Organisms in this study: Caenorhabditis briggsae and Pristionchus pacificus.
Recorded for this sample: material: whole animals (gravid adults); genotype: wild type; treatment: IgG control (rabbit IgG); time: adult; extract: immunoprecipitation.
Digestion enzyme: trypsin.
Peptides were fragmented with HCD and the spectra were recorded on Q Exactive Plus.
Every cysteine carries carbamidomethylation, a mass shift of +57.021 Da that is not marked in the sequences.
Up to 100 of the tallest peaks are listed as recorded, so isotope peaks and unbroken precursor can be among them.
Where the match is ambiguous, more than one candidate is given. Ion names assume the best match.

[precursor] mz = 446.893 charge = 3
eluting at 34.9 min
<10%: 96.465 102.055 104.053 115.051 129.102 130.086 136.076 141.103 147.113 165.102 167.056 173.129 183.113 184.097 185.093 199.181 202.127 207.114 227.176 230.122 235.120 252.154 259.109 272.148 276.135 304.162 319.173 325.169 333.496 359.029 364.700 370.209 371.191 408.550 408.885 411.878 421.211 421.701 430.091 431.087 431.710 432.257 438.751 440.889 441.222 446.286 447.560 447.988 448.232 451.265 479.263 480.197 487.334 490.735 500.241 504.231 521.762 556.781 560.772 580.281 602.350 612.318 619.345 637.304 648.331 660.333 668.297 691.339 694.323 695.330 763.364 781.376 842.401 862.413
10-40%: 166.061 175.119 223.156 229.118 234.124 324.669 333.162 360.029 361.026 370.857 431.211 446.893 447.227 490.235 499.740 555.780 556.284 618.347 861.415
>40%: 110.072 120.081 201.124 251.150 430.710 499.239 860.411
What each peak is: Imm-E at 102.055, Imm-H at 110.072, y1 at 175.119, int. LL-CO at 199.181, a2 at 201.124, a2 M+1 at 202.127, int. LH-CO at 223.156, int. LL at 227.176, b2 at 229.118, b2 M+1 at 230.122, int. HP at 235.120, int. LH at 251.150, int. LH M+1 at 252.154, y4-H2O 2+ at 272.148, y2 at 304.162, y5 2+ at 324.669, y5 2+ M+1 at 325.169, y8 3+ at 333.162, y8 3+ M+1 at 333.496, y9 3+ at 370.857, y9 3+ M+1 at 371.191, y10 3+ at 408.550, y10 3+ M+1 at 408.885, y7-H2O 2+ at 421.701, y7 2+ at 430.710, y7 2+ M+1 at 431.211, y7 2+ M+2 at 431.710, y3 at 432.257, precursor-H2O 3+ at 440.889, precursor-NH3 3+ at 441.222, precursor 3+ at 446.893, precursor 3+ M+1 at 447.227, precursor 3+ M+2 at 447.560, a4 at 451.265, b4 at 479.263, y8-H2O 2+ at 490.235, y8-H2O 2+ M+1 at 490.735, y8 2+ at 499.239, y8 2+ M+1 at 499.740, y8 2+ M+2 at 500.241, y9 2+ at 555.780, y9 2+ M+1 at 556.284, y9 2+ M+2 at 556.781, y10 2+ at 612.318, y5 at 648.331, b6 at 691.339, y6 at 763.364, y7-H2O at 842.401, y7 at 860.411, y7 M+1 at 861.415, y7 M+2 at 862.413
Sequence: DLLHPDSEKER
Chance of being right: 99%
Modified residues: none
Explained intensity: 71%
Protein match: Rps-27 (rps-27, A6YNH6)
Species: Pristionchus pacificus
Measured neutral mass: 1337.657 Da
Residues whose order the peaks leave open: S7-E8